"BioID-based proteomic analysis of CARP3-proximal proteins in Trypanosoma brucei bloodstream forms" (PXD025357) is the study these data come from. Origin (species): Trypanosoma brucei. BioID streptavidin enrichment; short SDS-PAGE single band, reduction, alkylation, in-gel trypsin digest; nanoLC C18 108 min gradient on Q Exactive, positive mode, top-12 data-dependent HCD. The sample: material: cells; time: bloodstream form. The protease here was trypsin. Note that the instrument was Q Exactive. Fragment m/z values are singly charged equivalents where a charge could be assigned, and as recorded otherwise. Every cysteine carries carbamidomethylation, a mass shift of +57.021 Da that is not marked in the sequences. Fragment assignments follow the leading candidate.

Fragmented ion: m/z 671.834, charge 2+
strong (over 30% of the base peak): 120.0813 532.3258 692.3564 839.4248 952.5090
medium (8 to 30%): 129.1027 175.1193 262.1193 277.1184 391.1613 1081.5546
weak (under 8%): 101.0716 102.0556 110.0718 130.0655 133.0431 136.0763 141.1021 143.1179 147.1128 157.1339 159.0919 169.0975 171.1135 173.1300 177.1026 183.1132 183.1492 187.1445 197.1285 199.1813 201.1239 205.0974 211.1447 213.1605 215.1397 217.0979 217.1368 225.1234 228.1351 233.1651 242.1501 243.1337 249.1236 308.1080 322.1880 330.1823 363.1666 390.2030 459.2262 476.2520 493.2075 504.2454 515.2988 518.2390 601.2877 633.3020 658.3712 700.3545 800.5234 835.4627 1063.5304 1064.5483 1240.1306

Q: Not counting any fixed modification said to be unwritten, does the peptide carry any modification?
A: None.

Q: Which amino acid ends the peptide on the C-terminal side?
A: Residue: arginine (R).

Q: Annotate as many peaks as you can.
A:
- y1, 175.1193
- y2, 322.1880
- y4, 532.3258
- y5, 692.3564
- y6, 839.4248
- y7, 952.5090
- y8, 1081.5546
- b3, 262.1193
- b4, 391.1613
- b5, 504.2454
- y4-NH3, 515.2988
- b6-H2O, 633.3020
- a4, 363.1666
- a5, 476.2520
- internal-GF-CO, 177.1026
- internal-PL-CO, 183.1492
- internal-GF, 205.0974
- internal-PL, 211.1447
- internal-EL-CO, 215.1397
- internal-EL-H2O, 225.1234
- internal-EL, 243.1337
- internal-FE-CO, 249.1236
- internal-FE, 277.1184
- internal-FC, 308.1080
- internal-FEL, 390.2030
- immonium E, 102.0556
- immonium F, 120.0813
- immonium C(cam), 133.0431

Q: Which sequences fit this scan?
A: GGFELFCPLFR
How sure: confident, 99%

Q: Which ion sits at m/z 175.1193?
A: Assignment for m/z 175.1193: y1, i.e. the last residue (R), charge 1+.

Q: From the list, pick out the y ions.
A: y1, y2, y4, y5, y6, y7 and y8.

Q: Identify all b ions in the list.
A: b3, b4 and b5.

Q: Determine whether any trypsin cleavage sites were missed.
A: No site was missed.